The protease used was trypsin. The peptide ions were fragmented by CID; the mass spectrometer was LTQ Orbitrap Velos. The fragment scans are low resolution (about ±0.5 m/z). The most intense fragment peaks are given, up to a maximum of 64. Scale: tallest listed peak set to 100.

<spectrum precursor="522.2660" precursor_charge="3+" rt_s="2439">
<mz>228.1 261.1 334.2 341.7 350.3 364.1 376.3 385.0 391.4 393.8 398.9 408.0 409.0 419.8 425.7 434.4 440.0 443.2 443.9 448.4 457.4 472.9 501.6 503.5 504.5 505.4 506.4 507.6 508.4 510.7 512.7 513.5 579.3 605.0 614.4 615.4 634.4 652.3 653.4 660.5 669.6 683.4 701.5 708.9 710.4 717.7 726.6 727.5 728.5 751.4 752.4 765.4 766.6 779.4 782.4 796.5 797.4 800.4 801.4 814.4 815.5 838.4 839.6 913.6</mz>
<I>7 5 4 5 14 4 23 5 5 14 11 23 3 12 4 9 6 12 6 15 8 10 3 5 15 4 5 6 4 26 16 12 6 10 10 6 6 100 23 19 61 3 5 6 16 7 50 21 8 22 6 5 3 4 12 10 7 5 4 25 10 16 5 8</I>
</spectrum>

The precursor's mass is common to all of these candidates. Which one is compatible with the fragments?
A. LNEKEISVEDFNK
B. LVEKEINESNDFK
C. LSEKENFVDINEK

Choice A, LNEKEISVEDFNK. b and y ions matched in the spectrum: 18 for A, 3 for B and 4 for C.

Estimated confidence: confident
Fragment matches: 228.1: b2; 261.1: y2; 376.3: y6++; 398.9: b7-H2O++; 408.0: b7++; 419.8: y7++; 448.4: b8-H2O++; 457.4: b8++; 579.3: b10++; 605.0: y10++; 614.4: b5; 634.4: y5-H2O; 652.3: y5; 653.4: y5 13C; 660.5: y11-H2O++; 669.6: y11++; 726.6: y12++; 751.4: y6; 752.4: y6 13C; 796.5: b7-H2O; 814.4: b7; 815.5: b7 13C; 838.4: y7; 839.6: y7 13C; 913.6: b8